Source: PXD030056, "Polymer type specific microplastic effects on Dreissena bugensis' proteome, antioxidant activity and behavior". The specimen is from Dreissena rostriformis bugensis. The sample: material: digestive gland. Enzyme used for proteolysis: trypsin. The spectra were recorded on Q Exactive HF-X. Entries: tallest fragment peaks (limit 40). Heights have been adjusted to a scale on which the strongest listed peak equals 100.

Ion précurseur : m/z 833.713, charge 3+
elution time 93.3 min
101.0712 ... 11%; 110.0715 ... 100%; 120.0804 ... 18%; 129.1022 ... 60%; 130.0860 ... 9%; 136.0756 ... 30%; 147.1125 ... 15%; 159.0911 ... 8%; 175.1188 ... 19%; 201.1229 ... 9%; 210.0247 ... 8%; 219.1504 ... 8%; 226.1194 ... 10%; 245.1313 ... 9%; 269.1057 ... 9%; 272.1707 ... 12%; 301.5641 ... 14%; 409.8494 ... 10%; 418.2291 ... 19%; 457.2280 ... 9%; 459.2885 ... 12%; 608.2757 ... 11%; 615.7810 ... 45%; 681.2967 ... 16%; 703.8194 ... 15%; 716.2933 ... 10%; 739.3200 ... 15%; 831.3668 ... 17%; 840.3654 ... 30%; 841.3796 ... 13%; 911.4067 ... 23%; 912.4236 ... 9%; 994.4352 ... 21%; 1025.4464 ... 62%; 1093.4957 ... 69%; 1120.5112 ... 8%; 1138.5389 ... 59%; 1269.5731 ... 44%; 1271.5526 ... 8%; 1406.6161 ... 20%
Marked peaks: 110.0715 H immonium | 1093.4957 b9 | 1025.4464 y9 | 1138.5389 y10 | 615.7810 b10^2+ | 1269.5731 y11 | 136.0756 Y immonium | 840.3654 y7 | 911.4067 y8 | 994.4352 b8 | 1406.6161 y12 | 175.1188 y1 | 831.3668 b7 | 681.2967 b11^2+ | 739.3200 y6 | 703.8194 y12^2+ | 608.2757 y5 | 101.0712 Q immonium | 269.1057 int. HM | 245.1313 int. ML | 1120.5112 y19^2+
Ranked matches:
1. KMNQEAEYVHMLNATMC[+57.0215]ATTR (confident, 99%)
Modified residues: carbamidomethylation on C17
Formula: C102H167N31O34S4
Calculated monoisotopic mass: 2498.1175 Da
Bond coverage: 12 of 20
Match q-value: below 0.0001
Precursor neutral mass: 2498.117 Da
Order not shown by the fragments: K1-M2, N3-E7, C17-T20